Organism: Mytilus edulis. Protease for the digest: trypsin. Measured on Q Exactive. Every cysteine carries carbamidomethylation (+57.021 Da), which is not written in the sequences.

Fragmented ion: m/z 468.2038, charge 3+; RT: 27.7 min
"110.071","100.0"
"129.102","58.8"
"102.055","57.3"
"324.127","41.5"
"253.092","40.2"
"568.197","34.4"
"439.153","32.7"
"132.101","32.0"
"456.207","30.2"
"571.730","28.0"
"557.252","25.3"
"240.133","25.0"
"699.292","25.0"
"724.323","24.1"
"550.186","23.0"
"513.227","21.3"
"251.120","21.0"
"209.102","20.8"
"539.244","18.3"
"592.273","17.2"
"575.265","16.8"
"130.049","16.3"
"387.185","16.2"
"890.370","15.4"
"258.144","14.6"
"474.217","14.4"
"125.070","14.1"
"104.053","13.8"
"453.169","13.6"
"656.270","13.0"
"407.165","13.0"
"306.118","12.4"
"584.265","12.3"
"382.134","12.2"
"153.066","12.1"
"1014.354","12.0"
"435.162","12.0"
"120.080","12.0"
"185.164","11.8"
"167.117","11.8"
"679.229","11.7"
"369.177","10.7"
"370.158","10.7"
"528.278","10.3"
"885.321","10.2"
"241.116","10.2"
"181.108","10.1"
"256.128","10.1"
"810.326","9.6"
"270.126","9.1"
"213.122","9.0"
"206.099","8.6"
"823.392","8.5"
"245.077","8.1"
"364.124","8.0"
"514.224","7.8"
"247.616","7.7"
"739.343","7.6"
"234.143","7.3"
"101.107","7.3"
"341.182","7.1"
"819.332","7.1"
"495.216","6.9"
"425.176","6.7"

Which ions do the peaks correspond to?
132.101: y1 +L
513.227: y4 +HDE
584.265: y5 +A
699.292: y6 +D
258.144: b2 +KE
387.185: b3 +E
474.217: b4 +S
575.265: b5 +T
819.332: b7 +ED
890.370: b8 +A
571.730: b10 2+ +HD
495.216: y4-H2O
810.326: y7-H2O
240.133: b2-H2O
241.116: b2-NH3
369.177: b3-H2O
370.158: b3-NH3
456.207: b4-H2O
557.252: b5-H2O
101.107: a1
324.127: internal DAH
364.124: internal HDE-H2O
382.134: internal HDE
439.153: internal DAHD
453.169: internal EDAH
102.055: immonium E
110.071: immonium H

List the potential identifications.
1. KEESTEDAHDEL - confident, 99%

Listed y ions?
y1, y4, y5 and y6.